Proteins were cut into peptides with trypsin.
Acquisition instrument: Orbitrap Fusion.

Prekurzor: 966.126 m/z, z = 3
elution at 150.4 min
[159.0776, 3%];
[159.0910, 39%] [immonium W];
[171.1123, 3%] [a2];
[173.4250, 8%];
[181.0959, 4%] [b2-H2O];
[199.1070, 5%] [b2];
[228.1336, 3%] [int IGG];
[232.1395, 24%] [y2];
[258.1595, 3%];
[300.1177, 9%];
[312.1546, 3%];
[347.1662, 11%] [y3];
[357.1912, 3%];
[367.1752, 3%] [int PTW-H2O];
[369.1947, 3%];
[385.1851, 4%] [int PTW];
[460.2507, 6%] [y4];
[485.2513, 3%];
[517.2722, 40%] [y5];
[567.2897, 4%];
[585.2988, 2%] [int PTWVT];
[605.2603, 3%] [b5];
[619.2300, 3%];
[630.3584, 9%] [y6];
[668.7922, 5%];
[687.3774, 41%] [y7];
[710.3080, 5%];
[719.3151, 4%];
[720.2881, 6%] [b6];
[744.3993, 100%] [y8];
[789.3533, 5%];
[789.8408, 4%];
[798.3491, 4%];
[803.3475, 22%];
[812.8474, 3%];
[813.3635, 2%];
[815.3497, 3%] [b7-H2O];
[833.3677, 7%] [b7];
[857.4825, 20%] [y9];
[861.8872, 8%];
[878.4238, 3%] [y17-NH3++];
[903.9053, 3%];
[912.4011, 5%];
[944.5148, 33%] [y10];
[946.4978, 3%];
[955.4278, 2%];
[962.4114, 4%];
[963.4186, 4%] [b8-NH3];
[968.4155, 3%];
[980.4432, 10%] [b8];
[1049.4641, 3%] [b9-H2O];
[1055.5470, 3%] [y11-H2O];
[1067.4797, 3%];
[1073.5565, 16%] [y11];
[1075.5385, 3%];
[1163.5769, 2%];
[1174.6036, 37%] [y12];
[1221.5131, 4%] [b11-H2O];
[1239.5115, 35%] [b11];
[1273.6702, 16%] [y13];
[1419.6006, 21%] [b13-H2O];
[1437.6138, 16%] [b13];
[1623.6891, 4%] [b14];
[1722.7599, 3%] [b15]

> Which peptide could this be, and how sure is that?
TPEYNDLFSGDPTWVTESIGGIGIDGR
Match probability: 0.98

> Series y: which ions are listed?
y2, y3, y4, y5, y6, y7, y8, y9, y10, y11, y12 and y13.

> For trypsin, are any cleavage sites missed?
The peptide contains none.

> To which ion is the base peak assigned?
The m/z 744.3993 peak is y8, meaning the last 8 residues (GGIGIDGR), charge 1+.